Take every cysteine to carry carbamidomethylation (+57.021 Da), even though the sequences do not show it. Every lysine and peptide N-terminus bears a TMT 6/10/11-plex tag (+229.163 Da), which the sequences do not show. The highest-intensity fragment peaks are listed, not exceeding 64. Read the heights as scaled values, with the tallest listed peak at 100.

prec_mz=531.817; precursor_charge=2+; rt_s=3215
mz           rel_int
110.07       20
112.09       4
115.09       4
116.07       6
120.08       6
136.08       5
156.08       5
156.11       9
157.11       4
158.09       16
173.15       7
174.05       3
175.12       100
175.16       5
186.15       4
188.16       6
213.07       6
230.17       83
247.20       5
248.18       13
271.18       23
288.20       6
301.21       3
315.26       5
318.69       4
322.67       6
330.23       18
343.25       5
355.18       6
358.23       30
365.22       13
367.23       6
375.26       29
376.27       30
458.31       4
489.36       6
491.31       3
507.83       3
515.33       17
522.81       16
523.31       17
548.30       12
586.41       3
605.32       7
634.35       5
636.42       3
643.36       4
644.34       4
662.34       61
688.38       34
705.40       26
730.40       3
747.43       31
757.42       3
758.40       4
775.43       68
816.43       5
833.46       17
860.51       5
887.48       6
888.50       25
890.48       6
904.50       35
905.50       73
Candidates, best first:
  QW(kyn)GGLLR | 90%
Modified residues: oxidation to kynurenine on W2; Elemental formula: C45[13C]4H80N13[15N]O12; Calculated mass: 1061.6185 Da; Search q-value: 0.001; Organism: Mus musculus; Neutral mass: 1061.619 Da; Residues the ladder does not order: none
Fragment assignments:
112.09 Imm-R-NH3
157.11 y1-H2O
158.09 y1-NH3
175.12 y1
230.17 whole tag
271.18 y2-NH3
288.20 y2
330.23 a1
358.23 b1
458.31 y4
515.33 y5
522.81 precursor-H2O^2
523.31 precursor-H2O^2 13C
548.30 b2
605.32 b3
634.35 a4
644.34 b4-H2O
662.34 b4
688.38 y6-NH3
705.40 y6
747.43 a5
757.42 b5-H2O
758.40 b5-NH3
775.43 b5

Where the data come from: Species listed for the study: Homo sapiens and Mus musculus. Sample conditions: method: TMT isobaric labelling, high pH reversed-phase fractionation, nanoLC-MS/MS DDA; fraction: fraction 3. The peptides result from digestion with trypsin. Fragmentation used: HCD.